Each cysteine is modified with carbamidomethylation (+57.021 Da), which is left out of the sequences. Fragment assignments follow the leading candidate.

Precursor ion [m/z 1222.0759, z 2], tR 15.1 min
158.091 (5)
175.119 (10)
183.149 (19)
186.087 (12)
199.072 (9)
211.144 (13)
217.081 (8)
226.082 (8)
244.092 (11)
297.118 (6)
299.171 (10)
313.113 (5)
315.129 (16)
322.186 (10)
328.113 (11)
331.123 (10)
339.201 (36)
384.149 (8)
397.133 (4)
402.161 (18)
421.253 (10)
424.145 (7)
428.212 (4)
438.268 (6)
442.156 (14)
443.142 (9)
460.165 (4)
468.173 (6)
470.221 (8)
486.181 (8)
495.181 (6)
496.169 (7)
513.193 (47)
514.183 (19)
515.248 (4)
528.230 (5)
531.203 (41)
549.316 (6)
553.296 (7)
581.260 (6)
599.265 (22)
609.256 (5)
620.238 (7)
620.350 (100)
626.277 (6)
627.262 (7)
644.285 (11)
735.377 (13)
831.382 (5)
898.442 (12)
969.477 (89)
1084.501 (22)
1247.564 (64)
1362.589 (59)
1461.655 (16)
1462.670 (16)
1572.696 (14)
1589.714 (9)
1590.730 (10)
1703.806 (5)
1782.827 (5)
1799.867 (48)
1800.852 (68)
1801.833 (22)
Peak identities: y1 at 175.12, y2 at 322.19, y3 at 421.25, y4 at 549.32, y5 at 620.35, y6 at 735.38, y7 at 898.44, y8 at 969.48, y9 at 1084.50, y10 at 1247.56, y11 at 1362.59, y12 at 1461.66, y13 at 1589.71, y15 at 1799.87, b2 at 217.08, b4 at 460.17, b5 at 531.20, b6 at 644.29, y1-NH3 at 158.09, y13-NH3 at 1572.70, y15-NH3 at 1782.83, b2-H2O at 199.07, b3-H2O at 328.11, b4-H2O at 442.16, b4-NH3 at 443.14, b5-H2O at 513.19, b6-H2O at 626.28, b6-NH3 at 627.26, internal LP-CO at 183.15, internal NA at 186.09, internal LP at 211.14, internal EN-H2O at 226.08, internal EN at 244.09, internal ENA-H2O at 297.12, internal NAL at 299.17, internal SEN-H2O at 313.11, internal ENA at 315.13, internal SEN at 331.12, internal PIQ at 339.20, internal SENA at 402.16, internal ENAL at 428.21, internal PIQV at 438.27, internal PIQVD at 553.30, y12+i at 1462.67, y13+i at 1590.73
Candidates, best first:
1. ESENALPIQVDYDAYDAQVFR, 99%
Modifications: none
Monoisotopic mass: 2442.1339 Da
Share of listed intensity explained: 80%
Backbone bonds with an ion: 17 of 20
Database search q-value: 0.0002

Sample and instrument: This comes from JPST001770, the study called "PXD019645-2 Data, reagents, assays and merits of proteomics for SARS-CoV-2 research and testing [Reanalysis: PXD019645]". Digest: trypsin. The peptides were measured on Orbitrap Fusion Lumos.